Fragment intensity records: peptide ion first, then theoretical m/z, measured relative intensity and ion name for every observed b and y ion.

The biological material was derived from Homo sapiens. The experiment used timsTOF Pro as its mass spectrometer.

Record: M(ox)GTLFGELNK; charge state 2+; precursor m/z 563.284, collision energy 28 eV
261.156 73 y2
374.240 46 y3
419.196 50 b4
560.304 100 y5
707.372 47 y6
820.456 15 y7
921.504 43 y8
978.525 21 y9
979.455 38 b9

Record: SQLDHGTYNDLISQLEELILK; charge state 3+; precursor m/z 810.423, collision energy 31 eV
260.197 30 y2
536.816 36 y9(2+)
566.239 50 b10(2+)
593.358 52 y10(2+)
615.408 6 y5
622.781 11 b11(2+)
679.323 49 b12(2+)
722.839 62 b13(2+)
744.450 21 y6
764.435 57 y13(2+)
843.410 46 b15(2+)
857.534 32 y7
902.400 41 b8
907.931 5 b16(2+)
985.593 21 y8
1072.625 35 y9
1131.470 100 b10
1142.079 50 b20(2+)
1185.709 43 y10
1244.554 68 b11
1357.638 4 b12

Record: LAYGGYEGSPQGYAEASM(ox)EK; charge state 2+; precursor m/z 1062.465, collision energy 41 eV
348.192 97 b3
462.235 100 b5
581.260 84 y5
625.298 72 b6
754.341 75 b7
811.362 77 b8
898.394 63 b9
944.403 90 y8
1123.505 77 b11
1226.536 63 y11

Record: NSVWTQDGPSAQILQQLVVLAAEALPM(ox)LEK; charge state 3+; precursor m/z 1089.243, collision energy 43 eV
301.151 7 b3
487.230 59 b4
588.278 30 b5
633.328 100 y5
650.863 53 y12(2+)
716.336 56 b6
746.412 27 y6
817.449 44 y7
831.363 47 b7
946.491 43 y8
1017.529 84 y9
1088.566 49 y10
1143.506 81 b11
1201.650 57 y11
1300.718 16 y12

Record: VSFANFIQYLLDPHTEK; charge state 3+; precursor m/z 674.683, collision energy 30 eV
276.155 50 y2
611.315 46 y5
666.325 31 b6
678.862 69 y11(2+)
726.342 46 y6
752.396 100 y12(2+)
839.426 29 y7
844.936 75 y14(2+)
1115.573 40 y9
1243.632 39 y10

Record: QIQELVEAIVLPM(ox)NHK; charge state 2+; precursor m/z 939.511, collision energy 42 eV
284.172 63 y2
370.208 100 b3
398.215 50 y3
499.251 27 b4
545.250 63 y4
612.335 23 b5
642.303 95 y5
711.404 66 b6
755.387 92 y6
840.446 57 b7
854.455 59 y7
911.483 32 b8
967.539 25 y8
1024.567 29 b9
1038.576 36 y9
1123.636 34 b10
1167.619 59 y10
1236.720 71 b11
1266.688 61 y11